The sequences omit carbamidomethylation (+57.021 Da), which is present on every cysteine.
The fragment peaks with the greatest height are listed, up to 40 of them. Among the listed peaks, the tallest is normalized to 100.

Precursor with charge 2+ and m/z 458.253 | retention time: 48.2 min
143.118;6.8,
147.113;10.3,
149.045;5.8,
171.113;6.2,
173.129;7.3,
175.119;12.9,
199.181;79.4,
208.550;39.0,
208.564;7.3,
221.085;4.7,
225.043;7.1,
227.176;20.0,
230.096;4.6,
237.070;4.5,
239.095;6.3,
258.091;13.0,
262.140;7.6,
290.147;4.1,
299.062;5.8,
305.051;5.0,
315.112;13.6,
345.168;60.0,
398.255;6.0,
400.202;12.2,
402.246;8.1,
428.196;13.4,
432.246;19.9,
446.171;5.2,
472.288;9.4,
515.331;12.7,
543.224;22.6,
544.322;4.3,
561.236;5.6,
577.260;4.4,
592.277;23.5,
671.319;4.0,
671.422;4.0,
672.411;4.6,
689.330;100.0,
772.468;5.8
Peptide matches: {"LLPCGIDK": "high, 99%"}
Mods: only the fixed ones
Chemical formula: C40H70N10O12S
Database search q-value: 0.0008
Measured neutral mass: 914.491 Da
Order taken from the database: G5-I6
Annotation: 143.118 [internal-GI-28], 147.113 [y(1)], 171.113 [internal-GI], 199.181 [a(2)], 227.176 [b(2)], 230.096 [internal-PC-28], 258.091 [internal-PC], 262.140 [y(2)], 315.112 [internal-PCG], 345.168 [y(6)^2], 428.196 [internal-LPCG], 432.246 [y(4)], 446.171 [internal-CGID], 543.224 [internal-PCGID], 592.277 [y(5)], 671.319 [y(6)-18], 689.330 [y(6)]

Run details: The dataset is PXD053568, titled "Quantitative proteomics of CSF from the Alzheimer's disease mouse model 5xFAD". Species of origin: Mus musculus. The sample: material: cerebrospinal fluid. The protein sample was treated with trypsin for digestion. Fragmentation: HCD; instrument: Q Exactive HF.